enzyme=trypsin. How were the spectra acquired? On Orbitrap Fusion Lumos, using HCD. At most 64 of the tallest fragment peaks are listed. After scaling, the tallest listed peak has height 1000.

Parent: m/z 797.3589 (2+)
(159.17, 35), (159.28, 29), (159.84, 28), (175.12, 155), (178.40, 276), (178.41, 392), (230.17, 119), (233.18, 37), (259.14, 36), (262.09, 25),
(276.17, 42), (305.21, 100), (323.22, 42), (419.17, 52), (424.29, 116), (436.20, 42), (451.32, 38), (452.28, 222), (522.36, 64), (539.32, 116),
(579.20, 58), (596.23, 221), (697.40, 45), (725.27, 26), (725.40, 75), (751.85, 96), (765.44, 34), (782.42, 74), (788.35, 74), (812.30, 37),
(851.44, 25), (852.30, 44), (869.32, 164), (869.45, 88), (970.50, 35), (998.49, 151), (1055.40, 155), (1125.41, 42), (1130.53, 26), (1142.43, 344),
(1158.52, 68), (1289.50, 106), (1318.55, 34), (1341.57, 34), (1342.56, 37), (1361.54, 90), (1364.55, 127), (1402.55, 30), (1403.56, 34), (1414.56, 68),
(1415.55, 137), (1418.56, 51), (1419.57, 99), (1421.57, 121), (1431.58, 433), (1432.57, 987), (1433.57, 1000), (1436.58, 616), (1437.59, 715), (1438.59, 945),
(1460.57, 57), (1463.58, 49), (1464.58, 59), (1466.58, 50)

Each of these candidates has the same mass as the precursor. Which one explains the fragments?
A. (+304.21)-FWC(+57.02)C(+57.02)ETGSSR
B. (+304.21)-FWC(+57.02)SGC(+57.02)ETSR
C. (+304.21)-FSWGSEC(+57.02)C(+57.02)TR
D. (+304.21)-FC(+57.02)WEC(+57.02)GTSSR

Selected: C, (+304.21)-FSWGSEC(+57.02)C(+57.02)TR.

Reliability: confident, 99%
Fragment annotation: 175.12 [y1+], 276.17 [y2+], 436.20 [y3+], 596.23 [y4+], 725.27 [y5+], 812.30 [y6+], 869.32 [y7+], 1055.40 [y8+], 1142.43 [y9+], 452.28 [b1+], 539.32 [b2+], 725.40 [b3+], 782.42 [b4+], 869.45 [b5+], 998.49 [b6+], 1158.52 [b7+], 1318.55 [b8+], 259.14 [y2-NH3+], 419.17 [y3-NH3+], 579.20 [y4-NH3+], 852.30 [y7-NH3+], 1125.41 [y9-NH3+], 851.44 [b5-H2O+], 424.29 [a1+], 697.40 [a3+], 970.50 [a6+], 1130.53 [a7+], 788.35 [prec-H2O++], 305.21 [intact tag]